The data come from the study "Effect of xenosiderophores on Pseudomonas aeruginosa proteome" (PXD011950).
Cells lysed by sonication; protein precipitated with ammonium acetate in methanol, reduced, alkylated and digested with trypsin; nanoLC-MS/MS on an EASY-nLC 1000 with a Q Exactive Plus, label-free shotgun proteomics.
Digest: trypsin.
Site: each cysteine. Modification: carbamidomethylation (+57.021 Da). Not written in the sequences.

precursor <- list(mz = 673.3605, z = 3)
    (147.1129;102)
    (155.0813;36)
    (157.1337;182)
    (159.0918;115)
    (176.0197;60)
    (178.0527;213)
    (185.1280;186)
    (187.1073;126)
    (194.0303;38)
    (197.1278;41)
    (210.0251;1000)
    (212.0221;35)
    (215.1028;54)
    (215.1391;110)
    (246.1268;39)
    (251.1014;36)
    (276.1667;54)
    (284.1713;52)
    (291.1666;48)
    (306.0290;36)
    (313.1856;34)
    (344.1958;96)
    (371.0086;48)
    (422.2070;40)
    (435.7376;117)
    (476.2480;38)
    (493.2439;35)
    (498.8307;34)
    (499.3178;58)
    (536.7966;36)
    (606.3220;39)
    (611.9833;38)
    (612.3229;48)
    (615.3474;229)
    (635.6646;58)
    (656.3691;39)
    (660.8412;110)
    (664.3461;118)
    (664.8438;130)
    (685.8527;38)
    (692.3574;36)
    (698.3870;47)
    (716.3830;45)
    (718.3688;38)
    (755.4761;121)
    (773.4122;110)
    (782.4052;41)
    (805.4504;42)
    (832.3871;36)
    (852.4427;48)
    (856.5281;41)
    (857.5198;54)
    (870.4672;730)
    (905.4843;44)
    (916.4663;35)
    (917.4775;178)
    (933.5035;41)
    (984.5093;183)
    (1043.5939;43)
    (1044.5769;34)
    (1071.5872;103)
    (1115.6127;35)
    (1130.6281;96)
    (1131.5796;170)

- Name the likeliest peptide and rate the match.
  {"LAAAQKDTGEKDALIAMSGK": "firm, 99%"}

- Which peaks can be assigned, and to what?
  y1 147.1129 | a2 157.1337 | b2 185.1280 | y2-NH3 187.1073 | y3 291.1666 | y4 422.2070 | y5 493.2439 | y6 606.3220 | y18(3+) 611.9833 | y18(3+) M+1 612.3229 | y19(3+) 635.6646 | y13(2+) 660.8412 | b7 698.3870 | y14(2+) 718.3688 | y8-NH3 773.4122 | y15(2+) 782.4052 | y9 905.4843 | y18(2+) 917.4775